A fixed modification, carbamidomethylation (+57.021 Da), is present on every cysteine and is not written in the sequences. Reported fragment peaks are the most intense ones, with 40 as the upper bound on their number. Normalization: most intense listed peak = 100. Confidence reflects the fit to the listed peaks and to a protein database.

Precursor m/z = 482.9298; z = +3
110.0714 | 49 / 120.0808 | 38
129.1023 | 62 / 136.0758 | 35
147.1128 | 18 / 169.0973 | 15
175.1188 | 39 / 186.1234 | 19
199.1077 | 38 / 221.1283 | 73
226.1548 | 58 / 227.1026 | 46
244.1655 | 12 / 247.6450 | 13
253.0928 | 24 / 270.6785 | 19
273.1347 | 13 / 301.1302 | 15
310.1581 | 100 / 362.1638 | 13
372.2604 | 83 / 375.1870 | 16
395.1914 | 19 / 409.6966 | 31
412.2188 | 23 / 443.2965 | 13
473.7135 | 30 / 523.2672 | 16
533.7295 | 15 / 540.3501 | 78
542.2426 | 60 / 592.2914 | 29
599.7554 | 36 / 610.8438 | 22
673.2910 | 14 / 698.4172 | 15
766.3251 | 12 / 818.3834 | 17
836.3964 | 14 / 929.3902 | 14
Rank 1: PEPAK[Biotin]SAPAPKK
Estimated probability: 85%
Other possibilities: something unlisted (15%)
Explained intensity: 40%; Backbone bonds with an ion: 8 of 11; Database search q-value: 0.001; Precursor neutral mass: 1445.768 Da; Order taken from the database: P1-E2, P3-A4, P10-K11
Peak identities:
110.0714 | 49 = ? / 120.0808 | 38 = ?
129.1023 | 62 = y1-H2O / 136.0758 | 35 = ?
147.1128 | 18 = y1 / 169.0973 | 15 = ?
175.1188 | 39 = ? / 186.1234 | 19 = ?
199.1077 | 38 = a2 / 221.1283 | 73 = ?
226.1548 | 58 = ? / 227.1026 | 46 = b2
244.1655 | 12 = ? / 247.6450 | 13 = ?
253.0928 | 24 = ? / 270.6785 | 19 = y5²⁺
273.1347 | 13 = ? / 301.1302 | 15 = ?
310.1581 | 100 = ? / 362.1638 | 13 = ?
372.2604 | 83 = y3 / 375.1870 | 16 = b5²⁺
395.1914 | 19 = b4 / 409.6966 | 31 = b6-H2O²⁺
412.2188 | 23 = ? / 443.2965 | 13 = y4
473.7135 | 30 = ? / 523.2672 | 16 = int. PAK[Biotin]
533.7295 | 15 = ? / 540.3501 | 78 = y5
542.2426 | 60 = ? / 592.2914 | 29 = ?
599.7554 | 36 = ? / 610.8438 | 22 = y10²⁺
673.2910 | 14 = ? / 698.4172 | 15 = y7
766.3251 | 12 = ? / 818.3834 | 17 = b6-H2O
836.3964 | 14 = b6 / 929.3902 | 14 = ?

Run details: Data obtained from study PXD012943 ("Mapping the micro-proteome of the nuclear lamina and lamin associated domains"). Sample: Mus musculus. Nuclei isolated, lysed in urea, trypsin digested, biotinylated peptides enriched with anti-biotin antibody (BioSITe), C18 desalted; nanoLC-MS/MS on Orbitrap Fusion Lumos, 95 min gradient, HCD. Digestion protease: trypsin. Note that fragmentation was by HCD.